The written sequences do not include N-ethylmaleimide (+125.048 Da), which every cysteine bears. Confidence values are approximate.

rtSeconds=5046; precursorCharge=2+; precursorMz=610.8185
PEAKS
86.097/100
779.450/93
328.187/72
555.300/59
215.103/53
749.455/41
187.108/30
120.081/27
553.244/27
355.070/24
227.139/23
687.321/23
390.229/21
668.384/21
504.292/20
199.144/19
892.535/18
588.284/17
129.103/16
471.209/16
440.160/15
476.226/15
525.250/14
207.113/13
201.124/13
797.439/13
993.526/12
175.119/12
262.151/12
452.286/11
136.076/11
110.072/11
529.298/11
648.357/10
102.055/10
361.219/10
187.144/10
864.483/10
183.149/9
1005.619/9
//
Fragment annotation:
- y1 +R, 175.119
- y2 +S, 262.151
- y3 +V, 361.219
- y5 +GH, 555.300
- y6 +I, 668.384
- b3 +CPN, 440.160
- b4 +L, 553.244
- a4, 525.250
- imm L/I, 86.097
- imm H, 110.072
Call: CPNLIGHVSR
Reliability: 99%
Competing matches: none
Modifications: only the fixed ones
Elemental formula: C52H85N17O15S
Monoisotopic mass: 1219.6132 Da
Explained intensity: 30%
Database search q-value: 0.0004
Observed mass: 1219.622 Da
Residues the ladder does not order: C1-N3, G6-H7

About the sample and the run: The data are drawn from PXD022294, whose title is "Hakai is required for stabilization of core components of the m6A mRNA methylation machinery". Source organism: Drosophila melanogaster. The study asks how the E3 ubiquitin ligase Hakai contributes to the m6A mRNA methyltransferase complex in Drosophila S2R+ cells. Proteome analyses compared Hakai-depleted cells with lacZ dsRNA control cells using SILAC forward and reverse label swaps, and label-free proteomes were acquired for control knockdowns. The sample: strain: S2R+; material: cells; silac mix: Hakai knockdown (heavy) vs lacZ control knockdown (light), forward. The sample was digested using trypsin. Spectra from Q Exactive Plus, fragmentation method HCD.